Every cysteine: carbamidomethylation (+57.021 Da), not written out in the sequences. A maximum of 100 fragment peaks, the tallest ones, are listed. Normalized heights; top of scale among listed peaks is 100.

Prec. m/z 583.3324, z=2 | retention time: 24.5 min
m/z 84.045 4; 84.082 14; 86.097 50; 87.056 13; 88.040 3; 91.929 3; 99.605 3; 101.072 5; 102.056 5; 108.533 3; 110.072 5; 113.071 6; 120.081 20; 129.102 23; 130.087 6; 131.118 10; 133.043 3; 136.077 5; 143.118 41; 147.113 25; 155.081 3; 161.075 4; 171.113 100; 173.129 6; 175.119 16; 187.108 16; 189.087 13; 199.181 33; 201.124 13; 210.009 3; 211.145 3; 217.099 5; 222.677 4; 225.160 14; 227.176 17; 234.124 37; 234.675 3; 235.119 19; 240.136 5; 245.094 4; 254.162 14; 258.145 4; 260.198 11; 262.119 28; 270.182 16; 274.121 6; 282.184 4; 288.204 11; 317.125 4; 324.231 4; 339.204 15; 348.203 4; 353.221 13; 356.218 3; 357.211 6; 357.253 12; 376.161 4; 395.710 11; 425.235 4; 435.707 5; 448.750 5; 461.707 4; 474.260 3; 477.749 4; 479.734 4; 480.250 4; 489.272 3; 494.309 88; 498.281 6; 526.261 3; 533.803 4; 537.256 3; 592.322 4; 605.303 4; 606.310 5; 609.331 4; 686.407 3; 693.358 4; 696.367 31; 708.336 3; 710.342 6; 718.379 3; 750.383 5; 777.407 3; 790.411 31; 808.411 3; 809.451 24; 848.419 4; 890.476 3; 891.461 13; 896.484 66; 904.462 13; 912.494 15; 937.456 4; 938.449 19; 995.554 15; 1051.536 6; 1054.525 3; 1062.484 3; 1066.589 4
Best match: VAVSISDPHIK
Estimated confidence: high
Modified residues: none | Theoretical neutral mass: 1164.6503 Da | Explained intensity: 54% | Bonds covered: 9 of 10 | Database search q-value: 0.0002 | From protein: Glucosidase II subunit alpha (PSYICH_LOCUS11686, A0A9P0D693) | Protein positions: 391-401 | Protein's organism: Psylliodes chrysocephalus | Precursor neutral mass: 1164.650 Da
Interpreted peaks: 84.082: Imm-K-NH3; 86.097: Imm-L/I; 88.040: Imm-D; 110.072: Imm-H; 129.102: y1-H2O; 130.087: y1-NH3; 143.118: a2; 147.113: y1; 171.113: b2; 173.129: int. SI-CO; 187.108: int. VS; 201.124: int. SI; 235.119: int. PH; 240.136: int. AVS-H2O; 258.145: int. AVS; 260.198: y2; 270.182: b3; 339.204: b4-H2O; 348.203: int. PHI; 357.211: b4; 448.750: y8++; 489.272: y9-H2O++; 494.309: y4; 498.281: y9++; 533.803: y10++; 609.331: y5; 696.367: y6; 809.451: y7; 896.484: y8; 995.554: y9; 1066.589: y10

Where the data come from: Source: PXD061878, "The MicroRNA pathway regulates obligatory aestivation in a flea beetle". Organism of origin: Psylliodes chrysocephalus. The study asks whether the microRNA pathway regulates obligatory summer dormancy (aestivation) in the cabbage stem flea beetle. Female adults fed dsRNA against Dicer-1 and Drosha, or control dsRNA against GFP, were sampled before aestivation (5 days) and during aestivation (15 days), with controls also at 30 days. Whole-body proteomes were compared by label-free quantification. Sample conditions: material: whole body, adult females (pool of 4). Protein digestion was performed with trypsin. Spectra were recorded on Q Exactive using HCD fragmentation.